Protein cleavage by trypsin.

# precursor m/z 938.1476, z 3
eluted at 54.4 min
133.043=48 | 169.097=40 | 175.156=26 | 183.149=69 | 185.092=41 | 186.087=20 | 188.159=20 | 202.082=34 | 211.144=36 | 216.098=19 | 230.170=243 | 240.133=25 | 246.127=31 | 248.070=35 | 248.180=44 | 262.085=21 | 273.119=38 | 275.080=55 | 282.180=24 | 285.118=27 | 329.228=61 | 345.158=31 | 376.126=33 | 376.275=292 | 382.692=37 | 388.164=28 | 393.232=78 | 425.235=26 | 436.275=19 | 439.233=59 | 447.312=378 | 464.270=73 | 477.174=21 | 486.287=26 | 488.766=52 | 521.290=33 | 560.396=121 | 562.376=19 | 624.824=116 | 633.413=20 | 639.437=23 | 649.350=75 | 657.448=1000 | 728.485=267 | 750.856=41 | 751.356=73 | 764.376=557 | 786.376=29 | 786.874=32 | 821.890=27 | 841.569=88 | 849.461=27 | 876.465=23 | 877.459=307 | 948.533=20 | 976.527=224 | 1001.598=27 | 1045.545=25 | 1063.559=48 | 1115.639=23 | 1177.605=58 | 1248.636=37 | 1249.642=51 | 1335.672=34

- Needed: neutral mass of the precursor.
  From (m/z − 1.00728) × 3 we get 2811.421 Da.

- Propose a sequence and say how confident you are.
  1. [+229.1629]-YAGQDIVSNASC[+57.0215]TTNC[+57.0215]LAPLAK[+229.1629] (firm)

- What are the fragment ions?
  imm. C(cam) (133.043) | int. AP (169.097) | int. PL-CO (183.149) | int. GQ (186.087) | int. SN (202.082) | int. PL (211.144) | int. TN (216.098) | tag ion (230.170) | int. SC[+57.0215] (248.070) | int. C[+57.0215]T (262.085) | int. SNA (273.119) | int. NC[+57.0215] (275.080) | int. LAP (282.180) | y4 2+ (329.228) | int. C[+57.0215]LA (345.158) | int. TNC[+57.0215] (376.126) | y1 (376.275) | int. NC[+57.0215]L (388.164) | b1 (393.232) | a2 (436.275) | y2 (447.312) | b2 (464.270) | int. C[+57.0215]TTN (477.174) | b3 (521.290) | y3 (560.396) | y4-H2O (639.437) | b4 (649.350) | y4 (657.448) | y5 (728.485) | b5 (764.376) | y6 (841.569) | a6 (849.461) | b6 (877.459) | a7 (948.533) | b7 (976.527) | y7 (1001.598) | b8-H2O (1045.545) | b8 (1063.559) | y8 (1115.639) | b9 (1177.605) | b10 (1248.636) | b10 iso1 (1249.642) | b11 (1335.672)